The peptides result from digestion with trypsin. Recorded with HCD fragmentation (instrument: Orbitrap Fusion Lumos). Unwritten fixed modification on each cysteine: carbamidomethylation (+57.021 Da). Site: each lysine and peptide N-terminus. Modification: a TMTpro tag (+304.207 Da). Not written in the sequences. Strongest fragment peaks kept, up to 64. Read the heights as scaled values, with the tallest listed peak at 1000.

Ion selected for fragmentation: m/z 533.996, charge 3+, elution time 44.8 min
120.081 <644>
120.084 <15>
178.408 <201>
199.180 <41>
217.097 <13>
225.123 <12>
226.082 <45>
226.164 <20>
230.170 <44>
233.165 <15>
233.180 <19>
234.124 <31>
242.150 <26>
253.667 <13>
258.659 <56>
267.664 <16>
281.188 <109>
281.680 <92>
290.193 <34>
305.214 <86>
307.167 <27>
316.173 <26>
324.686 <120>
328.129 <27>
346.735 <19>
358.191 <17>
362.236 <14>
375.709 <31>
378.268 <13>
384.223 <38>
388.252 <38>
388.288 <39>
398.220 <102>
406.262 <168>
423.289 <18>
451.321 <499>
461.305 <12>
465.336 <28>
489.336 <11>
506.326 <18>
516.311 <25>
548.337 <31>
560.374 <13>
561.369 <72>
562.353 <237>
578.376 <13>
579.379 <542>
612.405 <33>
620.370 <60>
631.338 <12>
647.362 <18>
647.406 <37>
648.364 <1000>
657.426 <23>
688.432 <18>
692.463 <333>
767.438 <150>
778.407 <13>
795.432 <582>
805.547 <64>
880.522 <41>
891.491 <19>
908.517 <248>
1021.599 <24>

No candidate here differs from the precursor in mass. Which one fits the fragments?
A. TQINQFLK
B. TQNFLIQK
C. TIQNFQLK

Answer: B
Matches (b and y ions) = 4 for A, 12 for B and 7 for C.

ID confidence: 99%
Assignments:
ion	m/z
b3	648.36
F immonium	120.08
b4	795.43
y2	579.38
y1	451.32
y3	692.46
b5	908.52
y2-NH3	562.35
b1	406.26
a4	767.44
y2-NH3 2+	281.68
cleaved tag	305.21
y2-H2O	561.37
y4	805.55
a3	620.37
a5	880.52
y2 2+	290.19
internal-IQ	242.15
b2-H2O	516.31
b6	1021.60
y1 2+	226.16
b5-NH3	891.49
y3 2+	346.74
a2	506.33
b4-NH3	778.41
a1	378.27
b3-NH3	631.34